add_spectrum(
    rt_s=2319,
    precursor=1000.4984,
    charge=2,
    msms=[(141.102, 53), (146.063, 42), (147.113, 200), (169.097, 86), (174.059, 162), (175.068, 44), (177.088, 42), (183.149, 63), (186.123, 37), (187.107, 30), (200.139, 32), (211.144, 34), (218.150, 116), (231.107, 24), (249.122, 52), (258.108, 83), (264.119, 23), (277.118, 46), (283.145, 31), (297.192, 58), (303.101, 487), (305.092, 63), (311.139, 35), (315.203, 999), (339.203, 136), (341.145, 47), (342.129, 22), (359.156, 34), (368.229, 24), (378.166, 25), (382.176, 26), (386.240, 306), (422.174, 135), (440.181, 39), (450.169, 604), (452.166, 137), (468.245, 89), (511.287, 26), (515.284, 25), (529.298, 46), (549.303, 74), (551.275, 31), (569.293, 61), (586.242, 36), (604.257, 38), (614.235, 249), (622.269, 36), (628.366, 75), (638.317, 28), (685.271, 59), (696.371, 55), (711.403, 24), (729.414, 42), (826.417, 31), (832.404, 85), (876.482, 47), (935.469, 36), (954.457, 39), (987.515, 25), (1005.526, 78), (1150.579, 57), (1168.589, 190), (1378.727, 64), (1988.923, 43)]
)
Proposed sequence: LTGKEVTFEYPIQETSSA, probability 90%
Modified residues: none | Backbone bonds with an ion: 9 of 17 | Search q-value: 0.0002 | From protein: 40S ribosomal protein S7 (LOC112286089, A9SXW3) | Protein positions: 178-195 | Precursor neutral mass: 1998.982 Da | Order not shown by the fragments: L1-E5, P11-I12, Q13-T15, S17-A18
Peak annotations: 177.088 = y2, 264.119 = y3, 622.269 = y6, 832.404 = y8, 529.298 = b5, 628.366 = b6, 729.414 = b7, 876.482 = b8, 1005.526 = b9, 1168.589 = b10, 1378.727 = b12, 604.257 = y6-H2O, 511.287 = b5-H2O, 711.403 = b7-H2O, 987.515 = b9-H2O, 1150.579 = b10-H2O

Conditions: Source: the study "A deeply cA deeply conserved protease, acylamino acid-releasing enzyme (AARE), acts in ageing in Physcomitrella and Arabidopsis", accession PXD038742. Sample conditions: organism: Physcomitrella patens. Protease used: trypsin. These spectra were measured on Q Exactive.